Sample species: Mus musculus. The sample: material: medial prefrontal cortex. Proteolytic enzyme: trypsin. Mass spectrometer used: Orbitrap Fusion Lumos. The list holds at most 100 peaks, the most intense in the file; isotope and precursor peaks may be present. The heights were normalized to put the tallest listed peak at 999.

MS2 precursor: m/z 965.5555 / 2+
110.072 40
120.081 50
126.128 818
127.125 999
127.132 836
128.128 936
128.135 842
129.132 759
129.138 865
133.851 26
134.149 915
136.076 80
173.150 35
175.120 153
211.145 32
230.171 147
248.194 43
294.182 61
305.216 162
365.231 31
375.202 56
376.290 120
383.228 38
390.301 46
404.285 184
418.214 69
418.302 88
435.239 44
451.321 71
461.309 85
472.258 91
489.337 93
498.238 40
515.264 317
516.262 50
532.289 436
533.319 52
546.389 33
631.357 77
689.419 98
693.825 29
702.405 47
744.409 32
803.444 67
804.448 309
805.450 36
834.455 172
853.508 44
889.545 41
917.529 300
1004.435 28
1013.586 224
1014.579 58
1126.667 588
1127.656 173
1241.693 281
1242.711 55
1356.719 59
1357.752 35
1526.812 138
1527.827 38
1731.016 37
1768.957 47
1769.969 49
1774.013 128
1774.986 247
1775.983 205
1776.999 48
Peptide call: (tmtpro)-VGLDDLPLTAVPPYR (almost certain)
Elemental formula: C83[13C]7H145N19[15N]2O25
Mass error: +3.5 ppm
Share of listed intensity explained: 84%
Bond coverage: 12 of 14
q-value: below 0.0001
Protein: Tetratricopeptide repeat protein 7B (Ttc7b, E9Q6P5)
Protein's organism: Mus musculus
Residues whose order the peaks leave open: P7-L8, P13-Y14
Ions assigned: 126.128 [reporter], 127.125 [reporter], 127.132 [reporter], 128.128 [reporter], 128.135 [reporter], 129.132 [reporter], 129.138 [reporter], 134.149 [reporter], 136.076 [imm Y], 175.120 [y1], 211.145 [LP internal], 294.182 [VPP internal], 305.216 [tag ion], 376.290 [a1], 383.228 [PLTA internal], 404.285 [b1], 418.214 [y3-NH3], 435.239 [y3], 461.309 [b2], 515.264 [y4-NH3], 532.289 [y4], 546.389 [a3], 631.357 [y5], 689.419 [b4], 702.405 [y6], 803.444 [y7], 804.448 [b5], 805.450 [b5 13C], 917.529 [b6], 1013.586 [y9], 1126.667 [y10], 1127.656 [b8], 1241.693 [y11], 1356.719 [y12], 1526.812 [y14], 1527.827 [y14 13C]